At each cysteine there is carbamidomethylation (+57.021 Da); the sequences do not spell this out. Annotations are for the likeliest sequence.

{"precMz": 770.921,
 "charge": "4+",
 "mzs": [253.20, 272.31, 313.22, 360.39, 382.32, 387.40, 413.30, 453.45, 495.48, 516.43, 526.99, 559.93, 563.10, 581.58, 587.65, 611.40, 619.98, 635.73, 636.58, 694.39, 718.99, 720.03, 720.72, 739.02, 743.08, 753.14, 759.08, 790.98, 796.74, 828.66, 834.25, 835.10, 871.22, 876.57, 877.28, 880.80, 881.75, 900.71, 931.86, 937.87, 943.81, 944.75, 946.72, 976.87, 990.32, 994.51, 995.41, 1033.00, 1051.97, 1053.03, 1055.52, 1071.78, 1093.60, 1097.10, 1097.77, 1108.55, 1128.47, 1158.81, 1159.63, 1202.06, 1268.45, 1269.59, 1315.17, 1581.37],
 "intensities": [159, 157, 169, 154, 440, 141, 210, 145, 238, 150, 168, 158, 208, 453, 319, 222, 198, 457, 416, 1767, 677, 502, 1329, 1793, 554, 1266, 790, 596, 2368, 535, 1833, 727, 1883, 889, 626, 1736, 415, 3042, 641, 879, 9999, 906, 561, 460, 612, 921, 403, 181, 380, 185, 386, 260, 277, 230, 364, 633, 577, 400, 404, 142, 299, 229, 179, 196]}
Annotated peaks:
y15++ 880.80
y17++ +ID 994.51
y21++ 1158.81
y22+++ +A 796.74
y23+++ +I 834.25
y25+++ +AQ 900.71
y26+++ +E 943.81
b2 +(+26)-LL 253.20
b3 +E 382.32
b6 +AQI 694.39
b11 1093.60
y20+++ or b21-NH3+++ 739.02
y16++ or y26-H2O+++ 937.87
Peptide call: (+26)-LLEAQIATGGIIDPVHSHRVPVDVAYQR
Confidence in the match: 35%
Precursor neutral mass: 3079.655 Da

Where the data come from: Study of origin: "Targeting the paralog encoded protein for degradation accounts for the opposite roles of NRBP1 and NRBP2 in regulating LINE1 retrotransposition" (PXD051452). Organism(s): Homo sapiens. Conditions of this sample: strain: MCF-7; material: cells; extract: immunoprecipitate, in-gel trypsin digest. The protease here was trypsin. Fragments were measured at unit resolution, so match them within 0.5 m/z.